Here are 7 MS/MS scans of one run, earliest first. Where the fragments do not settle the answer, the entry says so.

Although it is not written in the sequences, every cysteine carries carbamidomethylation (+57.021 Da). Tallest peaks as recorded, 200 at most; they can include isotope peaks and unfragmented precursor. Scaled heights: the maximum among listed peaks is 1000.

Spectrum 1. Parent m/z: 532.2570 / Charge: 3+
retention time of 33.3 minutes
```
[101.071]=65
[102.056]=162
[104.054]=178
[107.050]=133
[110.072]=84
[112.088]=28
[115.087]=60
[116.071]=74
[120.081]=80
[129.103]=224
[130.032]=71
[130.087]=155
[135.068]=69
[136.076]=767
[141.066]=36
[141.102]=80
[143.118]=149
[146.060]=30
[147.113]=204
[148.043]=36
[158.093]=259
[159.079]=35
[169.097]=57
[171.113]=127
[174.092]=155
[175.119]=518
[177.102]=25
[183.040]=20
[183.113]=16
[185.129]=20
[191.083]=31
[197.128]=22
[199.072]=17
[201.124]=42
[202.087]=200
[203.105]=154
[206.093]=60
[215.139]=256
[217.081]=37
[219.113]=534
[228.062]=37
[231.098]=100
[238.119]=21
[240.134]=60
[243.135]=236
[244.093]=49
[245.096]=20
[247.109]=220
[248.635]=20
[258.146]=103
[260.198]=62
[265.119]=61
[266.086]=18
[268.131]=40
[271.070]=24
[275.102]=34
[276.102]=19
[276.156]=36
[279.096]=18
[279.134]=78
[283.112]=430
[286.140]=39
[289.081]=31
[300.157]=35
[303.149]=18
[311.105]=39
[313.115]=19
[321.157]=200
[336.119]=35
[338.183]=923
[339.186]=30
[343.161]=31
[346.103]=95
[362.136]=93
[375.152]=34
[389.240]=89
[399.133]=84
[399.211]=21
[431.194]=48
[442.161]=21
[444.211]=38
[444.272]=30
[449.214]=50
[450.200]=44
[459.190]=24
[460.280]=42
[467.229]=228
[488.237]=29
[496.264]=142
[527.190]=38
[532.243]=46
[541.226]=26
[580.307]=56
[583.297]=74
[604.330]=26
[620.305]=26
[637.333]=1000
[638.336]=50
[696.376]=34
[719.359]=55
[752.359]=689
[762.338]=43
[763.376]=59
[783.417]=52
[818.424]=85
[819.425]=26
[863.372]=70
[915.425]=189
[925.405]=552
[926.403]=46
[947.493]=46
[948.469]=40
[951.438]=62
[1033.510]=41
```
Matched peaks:
y1: 175.119
y3: 399.211
y4: 496.264
y4²⁺: 248.635
y5: 583.297
y6: 696.376
y7: 783.417
y9: 1033.510
b2: 231.098
y1-NH3: 158.093
a2: 203.105
Imm-E: 102.056
Imm-H: 110.072
Imm-R-NH3: 112.088
Imm-Y: 136.076
Likeliest peptide: TEYPASYSLSPSHR (secure)
Modifications: none
Bond coverage: 8 of 13
Observed mass: 1593.749 Da
Residues the ladder does not order: T1-E2, Y3-A5, S6-Y7, S12-H13
Probably mixed in: M[Oxidation]YDGIEYR/2 at m/z 531.73, with b2 311.105, y2 338.183, y3 467.229, y4 580.307, y5 637.333, y6 752.359, y7 915.425

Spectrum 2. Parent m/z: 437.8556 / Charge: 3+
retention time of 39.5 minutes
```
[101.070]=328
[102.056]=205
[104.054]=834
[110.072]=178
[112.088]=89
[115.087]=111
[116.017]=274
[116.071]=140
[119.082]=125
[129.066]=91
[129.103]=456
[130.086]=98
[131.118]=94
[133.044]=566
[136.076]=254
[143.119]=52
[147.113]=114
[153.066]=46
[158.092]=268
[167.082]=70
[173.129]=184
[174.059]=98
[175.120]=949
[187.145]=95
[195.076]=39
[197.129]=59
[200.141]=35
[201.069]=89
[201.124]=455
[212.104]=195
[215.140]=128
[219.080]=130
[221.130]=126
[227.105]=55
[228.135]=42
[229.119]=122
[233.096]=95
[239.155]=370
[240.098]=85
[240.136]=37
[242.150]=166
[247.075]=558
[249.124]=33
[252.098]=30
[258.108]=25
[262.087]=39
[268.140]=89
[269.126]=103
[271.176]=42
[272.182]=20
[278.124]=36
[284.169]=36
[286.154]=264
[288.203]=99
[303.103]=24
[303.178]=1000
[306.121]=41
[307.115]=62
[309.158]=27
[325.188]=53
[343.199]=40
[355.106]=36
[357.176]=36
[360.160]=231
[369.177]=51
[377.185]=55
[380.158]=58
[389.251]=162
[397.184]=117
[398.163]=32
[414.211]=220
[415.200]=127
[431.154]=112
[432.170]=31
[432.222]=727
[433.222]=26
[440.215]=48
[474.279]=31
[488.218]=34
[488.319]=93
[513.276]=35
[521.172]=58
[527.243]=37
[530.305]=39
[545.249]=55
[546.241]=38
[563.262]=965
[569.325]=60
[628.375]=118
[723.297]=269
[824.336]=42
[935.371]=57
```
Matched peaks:
y1: 175.120
y2: 303.178
y3: 432.222
y4: 563.262
y5: 723.297
y6: 824.336
b2: 247.075
b3: 360.160
b4: 488.218
y1-NH3: 158.092
y2-NH3: 286.154
y3-H2O: 414.211
y3-NH3: 415.200
y4-H2O: 545.249
y4-NH3: 546.241
y7-NH3: 935.371
a2: 219.080
int. DL-CO: 201.124
int. DL: 229.119
int. EQ-H2O: 240.098
int. LQ: 242.150
int. EQ: 258.108
int. TC: 262.087
int. LQT-H2O: 325.188
int. LQT: 343.199
int. DLQ: 357.176
Imm-Q: 101.070
Imm-E: 102.056
Imm-M: 104.054
Imm-R-NH3: 112.088
Imm-C(cam): 133.044
y3+i: 433.222
Likeliest peptide: MDLQTCMEQR (secure)
Modifications: only the fixed ones
Bond coverage: 8 of 9
Observed mass: 1310.545 Da
Residues the ladder does not order: M1-D2

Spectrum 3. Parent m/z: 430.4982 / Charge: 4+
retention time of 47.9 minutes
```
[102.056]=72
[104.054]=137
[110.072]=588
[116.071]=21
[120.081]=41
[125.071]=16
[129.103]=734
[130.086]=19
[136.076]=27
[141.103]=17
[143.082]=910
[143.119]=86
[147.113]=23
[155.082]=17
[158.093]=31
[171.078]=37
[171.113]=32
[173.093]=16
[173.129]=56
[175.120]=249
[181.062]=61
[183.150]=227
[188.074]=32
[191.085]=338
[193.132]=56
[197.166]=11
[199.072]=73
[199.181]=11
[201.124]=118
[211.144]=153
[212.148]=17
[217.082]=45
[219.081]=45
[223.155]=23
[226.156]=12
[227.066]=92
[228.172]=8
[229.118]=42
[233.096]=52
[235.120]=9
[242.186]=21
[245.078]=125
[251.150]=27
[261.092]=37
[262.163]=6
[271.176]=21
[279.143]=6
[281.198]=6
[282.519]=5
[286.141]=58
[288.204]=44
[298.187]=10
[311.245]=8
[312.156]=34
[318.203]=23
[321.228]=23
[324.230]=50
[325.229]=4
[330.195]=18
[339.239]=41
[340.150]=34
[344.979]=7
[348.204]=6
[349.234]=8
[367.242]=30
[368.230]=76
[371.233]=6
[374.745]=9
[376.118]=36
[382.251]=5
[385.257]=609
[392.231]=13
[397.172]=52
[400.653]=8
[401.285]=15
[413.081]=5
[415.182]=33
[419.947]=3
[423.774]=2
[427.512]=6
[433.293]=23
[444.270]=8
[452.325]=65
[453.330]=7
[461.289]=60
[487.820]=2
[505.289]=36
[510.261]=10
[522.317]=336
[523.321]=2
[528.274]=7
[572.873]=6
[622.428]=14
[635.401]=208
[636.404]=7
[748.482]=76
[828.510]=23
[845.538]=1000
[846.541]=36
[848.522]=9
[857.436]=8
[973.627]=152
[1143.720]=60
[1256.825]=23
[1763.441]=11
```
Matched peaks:
y1: 175.120
y2: 288.204
y3: 385.257
y3²⁺: 193.132
y4: 522.317
y5: 635.401
y5²⁺: 318.203
y6: 748.482
y6²⁺: 374.745
y7: 845.538
y7³⁺: 282.519
y8: 973.627
y11: 1256.825
b2: 219.081
y1-NH3: 158.093
y2-NH3: 271.176
y3-NH3: 368.230
y4-NH3: 505.289
y7-NH3: 828.510
a2: 191.085
int. IG-CO: 143.119
int. IG: 171.113
int. PI-CO: 183.150
int. DI-CO: 201.124
int. PI: 211.144
int. ED-CO: 217.082
int. IH-CO: 223.155
int. KP: 226.156
int. ED-H2O: 227.066
int. DI: 229.118
int. ME-CO: 233.096
int. HP: 235.120
int. IK: 242.186
int. ED: 245.078
int. IH: 251.150
int. ME: 261.092
int. DIG: 286.141
int. PII: 324.230
int. IKP: 339.239
int. IHP: 348.204
int. MED: 376.118
int. EDIG: 415.182
int. IKPI: 452.325
int. PIIH: 461.289
Imm-E: 102.056
Imm-M: 104.054
Imm-H: 110.072
int. PI+i: 212.148
int. IKPI+i: 453.330
y4+i: 523.321
y5+i: 636.404
y7+i: 846.541
Likeliest peptide: SMEDIGIKPIIHPIR (secure)
Modifications: none
Bond coverage: 10 of 14
Observed mass: 1717.964 Da
Residues the ladder does not order: S1-M2, E3-D4, I5-I7

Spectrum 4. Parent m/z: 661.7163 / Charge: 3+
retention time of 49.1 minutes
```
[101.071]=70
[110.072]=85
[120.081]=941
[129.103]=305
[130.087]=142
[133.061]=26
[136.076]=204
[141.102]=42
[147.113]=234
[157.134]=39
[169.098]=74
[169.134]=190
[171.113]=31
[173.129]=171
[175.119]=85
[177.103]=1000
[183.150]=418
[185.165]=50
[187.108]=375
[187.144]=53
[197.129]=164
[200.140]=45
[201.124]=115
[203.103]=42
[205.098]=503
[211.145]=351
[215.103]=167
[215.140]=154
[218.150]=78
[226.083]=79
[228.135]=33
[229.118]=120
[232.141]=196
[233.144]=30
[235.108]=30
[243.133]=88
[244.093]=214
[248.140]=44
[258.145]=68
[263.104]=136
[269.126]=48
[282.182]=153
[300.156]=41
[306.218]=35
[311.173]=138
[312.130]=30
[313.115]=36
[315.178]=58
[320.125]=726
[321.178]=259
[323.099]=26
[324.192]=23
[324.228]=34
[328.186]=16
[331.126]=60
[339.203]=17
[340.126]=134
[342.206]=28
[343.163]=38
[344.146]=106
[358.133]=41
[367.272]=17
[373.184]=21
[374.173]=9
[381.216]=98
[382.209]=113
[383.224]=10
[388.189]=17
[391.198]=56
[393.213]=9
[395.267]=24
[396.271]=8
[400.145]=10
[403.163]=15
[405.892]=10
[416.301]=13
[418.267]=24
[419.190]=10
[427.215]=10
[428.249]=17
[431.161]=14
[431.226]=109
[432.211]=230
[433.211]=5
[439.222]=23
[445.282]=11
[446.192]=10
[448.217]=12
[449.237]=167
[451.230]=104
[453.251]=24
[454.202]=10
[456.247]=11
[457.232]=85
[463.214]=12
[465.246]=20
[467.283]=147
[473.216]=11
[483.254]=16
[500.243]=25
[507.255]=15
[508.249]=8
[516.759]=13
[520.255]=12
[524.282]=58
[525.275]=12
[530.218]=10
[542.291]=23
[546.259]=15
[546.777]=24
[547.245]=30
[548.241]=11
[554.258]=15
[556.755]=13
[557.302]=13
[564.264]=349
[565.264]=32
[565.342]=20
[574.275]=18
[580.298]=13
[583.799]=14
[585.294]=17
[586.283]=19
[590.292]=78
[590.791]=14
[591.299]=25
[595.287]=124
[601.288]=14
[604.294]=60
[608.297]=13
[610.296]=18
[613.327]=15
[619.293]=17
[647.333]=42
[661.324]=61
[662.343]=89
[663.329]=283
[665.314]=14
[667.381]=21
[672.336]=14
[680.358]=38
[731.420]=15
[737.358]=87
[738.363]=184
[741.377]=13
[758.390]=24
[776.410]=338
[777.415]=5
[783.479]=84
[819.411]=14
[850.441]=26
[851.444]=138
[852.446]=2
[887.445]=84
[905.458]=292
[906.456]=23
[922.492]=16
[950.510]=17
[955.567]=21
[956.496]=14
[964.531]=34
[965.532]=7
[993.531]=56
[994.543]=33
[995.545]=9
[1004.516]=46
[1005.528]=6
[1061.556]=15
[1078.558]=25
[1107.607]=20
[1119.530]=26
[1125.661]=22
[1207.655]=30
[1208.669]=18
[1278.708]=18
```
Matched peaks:
y1: 147.113
y2: 218.150
y3: 381.216
y5: 565.342
y6: 680.358
y8: 922.492
y9: 993.531
y11: 1207.655
y12: 1278.708
b2: 211.145
b3: 324.228
b4: 395.267
y1-H2O: 129.103
y1-NH3: 130.087
y2-H2O: 200.140
y2-NH3: 201.124
y6-NH3: 663.329
y8-NH3: 905.458
b3-H2O: 306.218
a2: 183.150
a4: 367.272
Imm-Y: 136.076
b4+i: 396.271
y8-NH3+i: 906.456
Likeliest peptide: LPLAPVNATLANKDAIYAK (secure)
Modifications: none
Bond coverage: 12 of 18
Observed mass: 1982.127 Da
Residues the ladder does not order: L1-P2, P5-N7, T9-L10, N12-K13, A15-I16
Probably mixed in: ENNLIFAATDGR/2 at m/z 660.83, with y1 175.119, y2 232.141, b2 244.093, b3 358.133, y4 448.217, y6 590.292, y7 737.358, y8 850.441

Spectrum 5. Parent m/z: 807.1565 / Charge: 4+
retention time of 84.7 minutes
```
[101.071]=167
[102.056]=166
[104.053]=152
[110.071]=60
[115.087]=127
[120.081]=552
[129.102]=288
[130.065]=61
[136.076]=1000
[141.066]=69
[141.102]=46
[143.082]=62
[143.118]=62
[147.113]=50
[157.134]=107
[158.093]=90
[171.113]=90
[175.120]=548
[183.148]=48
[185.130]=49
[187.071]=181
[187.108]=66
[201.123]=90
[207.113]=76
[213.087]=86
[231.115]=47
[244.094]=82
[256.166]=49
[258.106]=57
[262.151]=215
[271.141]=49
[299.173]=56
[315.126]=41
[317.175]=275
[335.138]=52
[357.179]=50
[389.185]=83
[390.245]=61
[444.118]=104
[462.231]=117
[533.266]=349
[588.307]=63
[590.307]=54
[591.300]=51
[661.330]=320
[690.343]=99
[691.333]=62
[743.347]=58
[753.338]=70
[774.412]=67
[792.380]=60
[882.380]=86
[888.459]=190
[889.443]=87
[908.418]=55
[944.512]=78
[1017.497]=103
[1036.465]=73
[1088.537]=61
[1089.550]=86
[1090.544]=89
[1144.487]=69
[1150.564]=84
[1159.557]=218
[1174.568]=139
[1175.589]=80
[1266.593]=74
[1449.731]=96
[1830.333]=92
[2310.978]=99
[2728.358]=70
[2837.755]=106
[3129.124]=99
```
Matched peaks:
y1: 175.120
y2: 262.151
y4: 462.231
y5: 533.266
y6: 661.330
y7: 774.412
y8: 888.459
y9: 1017.497
y10: 1088.537
y11: 1159.557
b2: 187.071
b4: 357.179
b13: 1449.731
y1-NH3: 158.093
int. AA-CO: 115.087
int. AA: 143.082
int. LG-CO: 143.118
int. LA-CO: 157.134
int. LG: 171.113
int. LA: 185.130
int. EN: 244.094
int. AIA: 256.166
int. NGV: 271.141
int. YNG: 335.138
Imm-Q: 101.071
Imm-E: 102.056
Imm-F: 120.081
Imm-Y: 136.076
Likeliest peptide: ADLGAYQNRFELAYNGVAIAAENLQAAESR (probable)
Modifications: none
Bond coverage: 13 of 29
Observed mass: 3224.597 Da
Residues the ladder does not order: A1-D2, L3-G4, A5-A13, Y14-I19, A27-E28

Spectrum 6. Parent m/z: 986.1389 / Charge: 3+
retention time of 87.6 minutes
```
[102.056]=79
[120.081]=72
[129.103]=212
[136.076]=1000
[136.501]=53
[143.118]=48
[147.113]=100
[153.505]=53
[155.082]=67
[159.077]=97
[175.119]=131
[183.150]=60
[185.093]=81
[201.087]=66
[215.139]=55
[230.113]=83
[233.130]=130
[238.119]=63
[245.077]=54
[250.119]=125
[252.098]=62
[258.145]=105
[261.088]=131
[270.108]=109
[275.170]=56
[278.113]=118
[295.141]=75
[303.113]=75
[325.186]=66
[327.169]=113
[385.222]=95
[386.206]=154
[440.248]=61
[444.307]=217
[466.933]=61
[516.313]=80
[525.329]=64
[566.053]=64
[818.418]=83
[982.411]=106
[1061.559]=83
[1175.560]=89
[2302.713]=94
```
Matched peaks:
y1: 147.113
y2: 275.170
y4: 516.313
y7: 818.418
y10: 1175.560
b2: 201.087
y1-H2O: 129.103
y2-NH3: 258.145
y3-H2O: 385.222
y3-NH3: 386.206
b3-H2O: 270.108
a1: 102.056
int. AS: 159.077
int. PS: 185.093
int. LT: 215.139
int. ASA: 230.113
int. DE: 245.077
int. CAA: 303.113
int. PSAAL: 440.248
Imm-Y: 136.076
Likeliest peptide: EASAPSAALLTEYADGYADEICAALQQK (uncertain)
Observed mass: 2955.395 Da

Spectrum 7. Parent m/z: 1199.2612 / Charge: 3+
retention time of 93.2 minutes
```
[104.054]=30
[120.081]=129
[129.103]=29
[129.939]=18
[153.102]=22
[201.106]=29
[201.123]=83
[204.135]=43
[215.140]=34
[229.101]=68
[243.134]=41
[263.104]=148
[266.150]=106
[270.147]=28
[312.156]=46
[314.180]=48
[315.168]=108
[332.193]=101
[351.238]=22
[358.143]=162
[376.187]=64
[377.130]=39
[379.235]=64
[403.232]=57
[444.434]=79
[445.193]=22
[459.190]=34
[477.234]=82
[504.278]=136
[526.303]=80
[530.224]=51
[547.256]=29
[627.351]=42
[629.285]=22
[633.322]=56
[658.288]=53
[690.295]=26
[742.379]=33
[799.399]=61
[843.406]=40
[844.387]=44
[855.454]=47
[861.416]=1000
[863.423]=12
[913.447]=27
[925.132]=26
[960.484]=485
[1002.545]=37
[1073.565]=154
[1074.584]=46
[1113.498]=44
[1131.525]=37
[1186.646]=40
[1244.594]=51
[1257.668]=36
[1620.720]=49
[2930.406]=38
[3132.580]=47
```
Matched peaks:
y2: 204.135
y3: 332.193
y4: 403.232
y5: 504.278
y6: 633.322
y8: 861.416
y9: 960.484
y10: 1073.565
y11: 1186.646
y12: 1257.668
b2: 263.104
b3: 376.187
b4: 477.234
b7: 742.379
b8: 855.454
b9: 1002.545
y1-H2O: 129.103
y3-NH3: 315.168
y8-H2O: 843.406
y8-NH3: 844.387
y15-NH3²⁺: 799.399
int. PM-CO: 201.106
int. SI: 201.123
int. LT: 215.140
int. PM: 229.101
int. IE: 243.134
int. PPA: 266.150
int. PME: 358.143
int. SSSD: 377.130
int. PPAL: 379.235
int. SDIE: 445.193
int. PMET: 459.190
int. PPALF: 526.303
int. PPALFT: 627.351
int. PMETAQ: 658.288
Imm-M: 104.054
Imm-F: 120.081
Likeliest peptide: FDLTPPALFTGDNMSISSSDIEALIVPMETAQGK (probable)
Modifications: none
Bond coverage: 16 of 33
Observed mass: 3594.762 Da
Residues the ladder does not order: F1-D2, P5-A7, T10-E22, P27-M28, G33-K34

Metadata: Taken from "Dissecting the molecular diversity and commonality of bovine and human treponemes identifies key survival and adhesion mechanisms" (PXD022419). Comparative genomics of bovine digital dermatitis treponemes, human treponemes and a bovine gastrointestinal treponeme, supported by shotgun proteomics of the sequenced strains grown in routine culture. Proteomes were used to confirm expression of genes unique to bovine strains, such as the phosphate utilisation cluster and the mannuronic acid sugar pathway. Proteins were proteolysed with trypsin. These spectra were measured on Q Exactive.